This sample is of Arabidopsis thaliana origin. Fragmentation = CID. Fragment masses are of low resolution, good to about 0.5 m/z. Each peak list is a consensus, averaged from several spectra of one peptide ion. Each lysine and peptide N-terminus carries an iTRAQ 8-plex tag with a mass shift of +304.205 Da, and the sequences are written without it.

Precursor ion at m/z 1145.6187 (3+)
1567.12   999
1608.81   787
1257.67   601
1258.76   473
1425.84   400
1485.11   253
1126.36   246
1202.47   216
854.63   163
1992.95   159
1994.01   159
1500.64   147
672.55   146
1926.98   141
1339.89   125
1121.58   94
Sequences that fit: {"LNASYYQIVSPSTVVGAEISHNFTTK": "60%"}
Fragment annotation:
1257.67 → b8
1926.98 → b15
1121.58 → y7-NH3
672.55 → b4-H2O
1339.89 → b9-NH3
1425.84 → b10-H2O
1500.64 → y25-H2O 2+ or y25-NH3 2+
1258.76 → b8 isotope